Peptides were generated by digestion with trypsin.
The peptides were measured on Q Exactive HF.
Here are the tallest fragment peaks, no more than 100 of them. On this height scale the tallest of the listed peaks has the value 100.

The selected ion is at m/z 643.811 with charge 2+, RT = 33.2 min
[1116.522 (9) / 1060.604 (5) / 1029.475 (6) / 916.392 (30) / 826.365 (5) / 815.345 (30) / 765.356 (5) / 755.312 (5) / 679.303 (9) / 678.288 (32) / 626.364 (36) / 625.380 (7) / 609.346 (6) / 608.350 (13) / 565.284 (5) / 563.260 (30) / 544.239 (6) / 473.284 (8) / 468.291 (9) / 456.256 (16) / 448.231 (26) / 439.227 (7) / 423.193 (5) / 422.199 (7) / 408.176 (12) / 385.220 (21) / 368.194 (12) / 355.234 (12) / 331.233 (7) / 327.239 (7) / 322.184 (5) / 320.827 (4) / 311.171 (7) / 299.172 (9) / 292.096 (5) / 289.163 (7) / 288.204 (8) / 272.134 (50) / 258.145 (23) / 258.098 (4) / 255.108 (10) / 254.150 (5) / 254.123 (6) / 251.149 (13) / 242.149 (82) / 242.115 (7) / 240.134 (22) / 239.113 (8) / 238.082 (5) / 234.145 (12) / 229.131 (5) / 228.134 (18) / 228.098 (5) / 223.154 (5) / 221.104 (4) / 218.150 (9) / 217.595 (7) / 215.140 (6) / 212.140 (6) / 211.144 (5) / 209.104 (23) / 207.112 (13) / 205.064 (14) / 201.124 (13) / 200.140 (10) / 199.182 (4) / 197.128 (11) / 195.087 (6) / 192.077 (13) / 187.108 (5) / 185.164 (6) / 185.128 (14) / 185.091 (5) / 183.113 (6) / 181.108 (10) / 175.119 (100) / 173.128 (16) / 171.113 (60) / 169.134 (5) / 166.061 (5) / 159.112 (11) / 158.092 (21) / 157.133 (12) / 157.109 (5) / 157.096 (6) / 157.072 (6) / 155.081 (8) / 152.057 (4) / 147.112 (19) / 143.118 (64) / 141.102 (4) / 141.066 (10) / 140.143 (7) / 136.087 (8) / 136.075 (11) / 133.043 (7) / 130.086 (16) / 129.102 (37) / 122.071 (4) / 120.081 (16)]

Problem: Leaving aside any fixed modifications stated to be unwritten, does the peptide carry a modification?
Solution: Yes, it is modified: carbamidomethylation on C9.

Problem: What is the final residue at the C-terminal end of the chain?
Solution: Arginine (R).

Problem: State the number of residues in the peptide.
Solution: 11 residues long.

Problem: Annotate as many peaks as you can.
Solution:
- y1, 175.119
- y2, 288.204
- y3, 448.231
- y4, 563.260
- y5, 678.288
- y6, 815.345
- y6++, 408.176
- y7, 916.392
- y8, 1029.475
- b2, 171.113
- b3, 258.145
- y1-H2O, 157.109
- y1-NH3, 158.092
- b3-H2O, 240.134
- a2, 143.118
- int SLTH, 439.227
- immonium C(cam), 133.043

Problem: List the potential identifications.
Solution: GLSLTHDDC[+57.0215]IR
Conf.: confident, 99%

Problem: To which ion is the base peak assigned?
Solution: Peak at m/z 175.119, assigned y1: the last residue (R), charge 1+.

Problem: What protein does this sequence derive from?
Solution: Coproporphyrinogen-III oxidase (hemN, B4EZI7, Proteus mirabilis), residues 360 to 370.

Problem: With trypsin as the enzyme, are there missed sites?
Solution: Zero.